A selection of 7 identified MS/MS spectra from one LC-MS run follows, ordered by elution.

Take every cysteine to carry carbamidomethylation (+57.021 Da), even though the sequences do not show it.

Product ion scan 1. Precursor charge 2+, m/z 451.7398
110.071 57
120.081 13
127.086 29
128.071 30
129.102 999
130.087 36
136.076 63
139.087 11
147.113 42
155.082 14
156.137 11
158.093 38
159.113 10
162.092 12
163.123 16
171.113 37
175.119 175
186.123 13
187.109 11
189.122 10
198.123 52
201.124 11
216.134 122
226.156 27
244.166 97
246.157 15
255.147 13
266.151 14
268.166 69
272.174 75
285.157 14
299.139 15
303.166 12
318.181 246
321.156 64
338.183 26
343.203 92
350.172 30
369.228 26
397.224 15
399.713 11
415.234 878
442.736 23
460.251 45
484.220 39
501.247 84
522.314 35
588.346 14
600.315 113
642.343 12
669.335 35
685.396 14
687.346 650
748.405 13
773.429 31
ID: SKSVYYR, 98%
PTMs: none; Monoisotopic mass: 901.4658 Da; Precursor error: -0.8 ppm; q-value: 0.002; Organism: Homo sapiens; Neutral mass: 901.465 Da; Order not shown by the fragments: S1-K2
Peak labels:
110.071 57 ?
120.081 13 ?
127.086 29 ?
128.071 30 ?
129.102 999 ?
130.087 36 ?
136.076 63 immonium Y
139.087 11 ?
147.113 42 ?
155.082 14 ?
156.137 11 ?
158.093 38 y(1)-NH3
159.113 10 ?
162.092 12 ?
163.123 16 ?
171.113 37 ?
175.119 175 y(1)
186.123 13 ?
187.109 11 ?
189.122 10 ?
198.123 52 b(2)-H2O
201.124 11 ?
216.134 122 b(2)
226.156 27 ?
244.166 97 ?
246.157 15 ?
255.147 13 ?
266.151 14 ?
268.166 69 ?
272.174 75 ?
285.157 14 b(3)-H2O
299.139 15 ?
303.166 12 b(3)
318.181 246 ?
321.156 64 y(2)-NH3
338.183 26 y(2)
343.203 92 ?
350.172 30 int. SVY
369.228 26 ?
397.224 15 ?
399.713 11 y(6)-NH3^2
415.234 878 ?
442.736 23 parent-H2O^2
460.251 45 ?
484.220 39 y(3)-NH3
501.247 84 y(3)
522.314 35 ?
588.346 14 ?
600.315 113 y(4)
642.343 12 ?
669.335 35 y(5)-H2O
685.396 14 ?
687.346 650 y(5)
748.405 13 ?
773.429 31 ?

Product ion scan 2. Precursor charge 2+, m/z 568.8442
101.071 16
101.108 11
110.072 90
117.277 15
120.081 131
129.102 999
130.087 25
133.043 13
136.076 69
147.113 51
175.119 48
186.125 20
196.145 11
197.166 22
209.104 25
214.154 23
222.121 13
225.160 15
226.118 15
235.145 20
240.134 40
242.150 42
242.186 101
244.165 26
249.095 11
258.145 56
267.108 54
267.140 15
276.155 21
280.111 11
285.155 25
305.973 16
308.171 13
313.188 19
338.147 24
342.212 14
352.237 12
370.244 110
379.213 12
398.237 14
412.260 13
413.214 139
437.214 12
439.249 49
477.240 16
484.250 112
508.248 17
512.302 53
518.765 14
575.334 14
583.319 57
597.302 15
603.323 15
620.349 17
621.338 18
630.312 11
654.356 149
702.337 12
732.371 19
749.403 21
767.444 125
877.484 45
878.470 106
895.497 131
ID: LKQLAVAHEK, 99%
PTMs: none; Monoisotopic mass: 1135.6713 Da; Precursor error: +2.2 ppm; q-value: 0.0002; Organism: Homo sapiens; Neutral mass: 1135.674 Da; Order not shown by the fragments: none
Peak labels:
101.071 16 immonium Q
101.108 11 immonium K
110.072 90 immonium H
117.277 15 ?
120.081 131 ?
129.102 999 y(1)-H2O
130.087 25 y(1)-NH3
133.043 13 ?
136.076 69 ?
147.113 51 y(1)
175.119 48 ?
186.125 20 ?
196.145 11 ?
197.166 22 ?
209.104 25 int. AH
214.154 23 int. QL-CO
222.121 13 ?
225.160 15 b(2)-NH3
226.118 15 ?
235.145 20 ?
240.134 40 ?
242.150 42 int. QL
242.186 101 b(2)
244.165 26 ?
249.095 11 ?
258.145 56 y(2)-H2O
267.108 54 int. HE
267.140 15 ?
276.155 21 y(2)
280.111 11 ?
285.155 25 ?
305.973 16 ?
308.171 13 int. VAH
313.188 19 int. QLA
338.147 24 int. AHE
342.212 14 ?
352.237 12 b(3)-H2O
370.244 110 b(3)
379.213 12 ?
398.237 14 ?
412.260 13 ?
413.214 139 y(3)
437.214 12 int. VAHE
439.249 49 y(8)-H2O^2
477.240 16 ?
484.250 112 y(4)
508.248 17 ?
512.302 53 y(9)^2
518.765 14 ?
575.334 14 ?
583.319 57 y(5)
597.302 15 ?
603.323 15 ?
620.349 17 ?
621.338 18 ?
630.312 11 ?
654.356 149 y(6)
702.337 12 ?
732.371 19 ?
749.403 21 ?
767.444 125 y(7)
877.484 45 y(8)-H2O
878.470 106 y(8)-NH3
895.497 131 y(8)

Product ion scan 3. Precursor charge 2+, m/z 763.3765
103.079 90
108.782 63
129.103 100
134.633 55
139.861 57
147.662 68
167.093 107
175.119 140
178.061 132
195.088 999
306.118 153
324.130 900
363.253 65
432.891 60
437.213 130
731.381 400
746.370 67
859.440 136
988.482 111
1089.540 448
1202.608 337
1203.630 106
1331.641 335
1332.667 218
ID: GHEITEQPMKAER, 99%
PTMs: none; Monoisotopic mass: 1524.7355 Da; Precursor error: +1.9 ppm; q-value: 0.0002; Organism: Homo sapiens; Neutral mass: 1524.738 Da; Order not shown by the fragments: G1-H2, P8-E12
Peak labels:
103.079 90 ?
108.782 63 ?
129.103 100 ?
134.633 55 ?
139.861 57 ?
147.662 68 ?
167.093 107 a(2)
175.119 140 y(1)
178.061 132 ?
195.088 999 b(2)
306.118 153 b(3)-H2O
324.130 900 b(3)
363.253 65 ?
432.891 60 ?
437.213 130 b(4)
731.381 400 y(6)
746.370 67 ?
859.440 136 y(7)
988.482 111 y(8)
1089.540 448 y(9)
1202.608 337 y(10)
1203.630 106 ?
1331.641 335 y(11)
1332.667 218 ?

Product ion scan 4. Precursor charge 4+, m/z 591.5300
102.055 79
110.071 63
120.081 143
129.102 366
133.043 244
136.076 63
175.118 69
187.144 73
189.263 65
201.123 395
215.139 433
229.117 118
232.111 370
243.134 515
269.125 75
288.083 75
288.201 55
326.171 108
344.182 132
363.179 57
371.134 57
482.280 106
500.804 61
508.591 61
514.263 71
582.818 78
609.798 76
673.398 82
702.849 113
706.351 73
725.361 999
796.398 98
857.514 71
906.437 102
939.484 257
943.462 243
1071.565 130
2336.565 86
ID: VECVGDDIAWM[Oxidation]KFDAQGHLR, 90%
PTMs: oxidation on M11; Monoisotopic mass: 2362.0834 Da; Precursor error: +3.2 ppm; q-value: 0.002; Organism: Homo sapiens; Neutral mass: 2362.091 Da; Order not shown by the fragments: V1-E2, C3-A9, D14-Q16, G17-H18
Peak labels:
102.055 79 immonium E
110.071 63 immonium H
120.081 143 immonium F
129.102 366 ?
133.043 244 immonium C(cam)
136.076 63 ?
175.118 69 y(1)
187.144 73 ?
189.263 65 ?
201.123 395 a(2)
215.139 433 ?
229.117 118 b(2)
232.111 370 ?
243.134 515 ?
269.125 75 ?
288.083 75 int. GDD
288.201 55 y(2)
326.171 108 ?
344.182 132 ?
363.179 57 ?
371.134 57 b(3)-H2O
482.280 106 y(4)
500.804 61 ?
508.591 61 ?
514.263 71 ?
582.818 78 ?
609.798 76 y(10)^2
673.398 82 ?
702.849 113 y(11)^2
706.351 73 ?
725.361 999 ?
796.398 98 y(7)
857.514 71 ?
906.437 102 ?
939.484 257 ?
943.462 243 y(8)
1071.565 130 y(9)
2336.565 86 ?
Probable second peptide in the scan: IETIPNGYFK, charge 2, m/z 591.31; its peaks: b(2) 243.134, b(3) 344.182, y(4) 514.263, y(6) 725.361, y(8) 939.484

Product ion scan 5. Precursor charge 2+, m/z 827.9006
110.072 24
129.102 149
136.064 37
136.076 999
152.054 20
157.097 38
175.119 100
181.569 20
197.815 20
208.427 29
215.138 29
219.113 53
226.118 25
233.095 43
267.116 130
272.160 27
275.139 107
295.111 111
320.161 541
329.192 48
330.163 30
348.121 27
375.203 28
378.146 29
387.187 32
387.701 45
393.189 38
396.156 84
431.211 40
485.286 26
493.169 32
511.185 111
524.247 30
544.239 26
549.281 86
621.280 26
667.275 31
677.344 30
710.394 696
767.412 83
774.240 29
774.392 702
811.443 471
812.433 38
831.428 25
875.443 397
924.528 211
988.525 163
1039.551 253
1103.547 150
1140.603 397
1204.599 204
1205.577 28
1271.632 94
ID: GVYMTDITPQGVAM[Oxidation]R, 99%
PTMs: oxidation on M14; Monoisotopic mass: 1653.7855 Da; Precursor error: +0.7 ppm; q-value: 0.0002; Neutral mass: 1653.787 Da; Order not shown by the fragments: G1-V2, G11-V12, A13-M14
Peak labels:
110.072 24 ?
129.102 149 a(2)
136.064 37 ?
136.076 999 immonium Y
152.054 20 ?
157.097 38 b(2)
175.119 100 y(1)
181.569 20 ?
197.815 20 ?
208.427 29 ?
215.138 29 int. IT
219.113 53 ?
226.118 25 int. PQ
233.095 43 int. MT
267.116 130 int. YM-CO
272.160 27 ?
275.139 107 ?
295.111 111 int. YM
320.161 541 b(3)
329.192 48 y(3)-CH4SO
330.163 30 ?
348.121 27 int. MTD
375.203 28 ?
378.146 29 int. YMT-H2O
387.187 32 ?
387.701 45 y(7)^2
393.189 38 y(3)
396.156 84 int. YMT
431.211 40 int. TDIT
485.286 26 y(5)-CH4SO
493.169 32 ?
511.185 111 int. YMTD
524.247 30 ?
544.239 26 ?
549.281 86 y(5)
621.280 26 ?
667.275 31 b(6)
677.344 30 y(6)
710.394 696 y(7)-CH4SO
767.412 83 ?
774.240 29 ?
774.392 702 y(7)
811.443 471 y(8)-CH4SO
812.433 38 ?
831.428 25 ?
875.443 397 y(8)
924.528 211 y(9)-CH4SO
988.525 163 y(9)
1039.551 253 y(10)-CH4SO
1103.547 150 y(10)
1140.603 397 y(11)-CH4SO
1204.599 204 y(11)
1205.577 28 ?
1271.632 94 ?

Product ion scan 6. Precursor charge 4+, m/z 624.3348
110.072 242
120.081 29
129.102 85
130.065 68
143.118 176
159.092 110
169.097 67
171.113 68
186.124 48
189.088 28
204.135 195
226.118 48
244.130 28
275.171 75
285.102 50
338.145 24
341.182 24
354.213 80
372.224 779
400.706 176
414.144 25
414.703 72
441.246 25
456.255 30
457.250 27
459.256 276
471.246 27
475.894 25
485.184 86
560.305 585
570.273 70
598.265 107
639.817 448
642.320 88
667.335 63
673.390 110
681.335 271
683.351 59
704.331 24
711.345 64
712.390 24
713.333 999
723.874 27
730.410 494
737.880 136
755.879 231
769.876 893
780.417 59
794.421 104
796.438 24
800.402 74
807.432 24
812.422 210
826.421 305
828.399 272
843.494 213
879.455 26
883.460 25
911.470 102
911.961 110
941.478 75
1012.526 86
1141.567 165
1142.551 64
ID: LARDEGWLAEHM[Oxidation]LILGITSPAGK, 99%
PTMs: oxidation on M12; Monoisotopic mass: 2493.3050 Da; Precursor error: +2.0 ppm; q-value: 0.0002; Organism: Homo sapiens; Neutral mass: 2493.310 Da; Order not shown by the fragments: A2-D4, E5-G6, G22-K23
Peak labels:
110.072 242 immonium H
120.081 29 ?
129.102 85 y(1)-H2O
130.065 68 ?
143.118 176 int. LG-CO
159.092 110 immonium W
169.097 67 int. PA
171.113 68 int. LG
186.124 48 y(2)-H2O
189.088 28 int. TS
204.135 195 y(2)
226.118 48 int. PAG
244.130 28 ?
275.171 75 y(3)
285.102 50 int. HM[Oxidation]
338.145 24 int. AEH
341.182 24 ?
354.213 80 y(4)-H2O
372.224 779 y(4)
400.706 176 ?
414.144 25 int. EHM[Oxidation]
414.703 72 b(7)^2
441.246 25 y(5)-H2O
456.255 30 b(4)
457.250 27 ?
459.256 276 y(5)
471.246 27 b(8)^2
475.894 25 b(12)^3
485.184 86 int. AEHM[Oxidation]
560.305 585 y(6)
570.273 70 ?
598.265 107 ?
639.817 448 b(11)^2
642.320 88 b(6)
667.335 63 ?
673.390 110 y(7)
681.335 271 ?
683.351 59 ?
704.331 24 b(12)-H2O^2
711.345 64 ?
712.390 24 y(8)-H2O
713.333 999 b(12)^2
723.874 27 ?
730.410 494 y(8)
737.880 136 ?
755.879 231 ?
769.876 893 b(13)^2
780.417 59 ?
794.421 104 y(22)^3
796.438 24 ?
800.402 74 a(7)
807.432 24 ?
812.422 210 ?
826.421 305 b(14)^2
828.399 272 b(7)
843.494 213 y(9)
879.455 26 ?
883.460 25 ?
911.470 102 b(16)^2
911.961 110 ?
941.478 75 b(8)
1012.526 86 b(9)
1141.567 165 b(10)
1142.551 64 ?

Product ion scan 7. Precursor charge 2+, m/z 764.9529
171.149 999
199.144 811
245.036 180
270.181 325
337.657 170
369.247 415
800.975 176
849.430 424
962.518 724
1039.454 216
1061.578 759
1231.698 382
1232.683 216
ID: VVVGIVLWNIFNR, 90%
PTMs: none; Monoisotopic mass: 1527.8926 Da; Precursor error: -0.9 ppm; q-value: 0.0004; Organism: Homo sapiens; Neutral mass: 1527.891 Da; Order not shown by the fragments: G4-I5, W8-R13
Peak labels:
171.149 999 a(2)
199.144 811 b(2)
245.036 180 ?
270.181 325 int. VGI
337.657 170 ?
369.247 415 int. VVGI
800.975 176 ?
849.430 424 y(6)
962.518 724 y(7)
1039.454 216 ?
1061.578 759 y(8)
1231.698 382 y(10)
1232.683 216 ?

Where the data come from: Source organism: Homo sapiens. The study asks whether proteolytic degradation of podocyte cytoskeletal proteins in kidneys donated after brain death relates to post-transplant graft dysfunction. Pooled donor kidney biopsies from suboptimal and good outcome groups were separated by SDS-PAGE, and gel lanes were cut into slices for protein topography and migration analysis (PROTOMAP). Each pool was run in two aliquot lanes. Experimental condition: run type: fraction series; material: kidney cortex biopsy, pooled; fraction: gel slice 11. Peptides were produced with trypsin as the protease. MS instrument: Q Exactive HF.